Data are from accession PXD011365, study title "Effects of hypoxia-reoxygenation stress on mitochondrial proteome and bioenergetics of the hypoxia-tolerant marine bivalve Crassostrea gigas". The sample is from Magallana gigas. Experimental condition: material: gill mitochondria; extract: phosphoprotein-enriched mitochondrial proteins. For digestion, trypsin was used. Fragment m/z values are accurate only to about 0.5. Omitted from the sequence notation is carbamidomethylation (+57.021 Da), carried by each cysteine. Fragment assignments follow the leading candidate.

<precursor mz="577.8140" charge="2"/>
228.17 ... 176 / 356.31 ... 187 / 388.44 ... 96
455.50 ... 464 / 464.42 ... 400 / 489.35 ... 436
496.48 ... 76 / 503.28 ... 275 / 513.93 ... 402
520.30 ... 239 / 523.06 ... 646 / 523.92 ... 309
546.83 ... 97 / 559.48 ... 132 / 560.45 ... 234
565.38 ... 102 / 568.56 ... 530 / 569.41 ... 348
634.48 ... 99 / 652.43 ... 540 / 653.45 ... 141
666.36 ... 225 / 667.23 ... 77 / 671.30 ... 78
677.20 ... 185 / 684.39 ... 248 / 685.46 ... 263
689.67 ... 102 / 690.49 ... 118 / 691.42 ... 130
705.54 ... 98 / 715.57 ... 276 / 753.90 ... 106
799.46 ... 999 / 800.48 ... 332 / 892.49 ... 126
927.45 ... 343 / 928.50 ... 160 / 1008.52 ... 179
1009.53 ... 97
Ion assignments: 388.44 is y3 +QLK, 489.35 is y4 +T, 652.43 is y5 +Y, 799.46 is y6 +F, 927.45 is y7 +Q, 464.42 is y7^2, 513.93 is y8^2 +V, 228.17 is b3 +AGV, 356.31 is b4 +Q, 503.28 is b5 +F, 666.36 is b6 +Y, 1008.52 is b9 +TQL, 634.48 is y5-H2O, 568.56 is prec-H2O^2, 653.45 is y5+i, 667.23 is b6+i, 800.48 is y6+i, 928.50 is y7+i
What it could be:
- AGVQFYTQLK (prob. 0.99)
Calculated monoisotopic mass: 1153.6132 Da
Error: +0.2 ppm
Matched intensity: 56%
Observed mass: 1153.613 Da
Order taken from the database: A1-G2, Q8-L9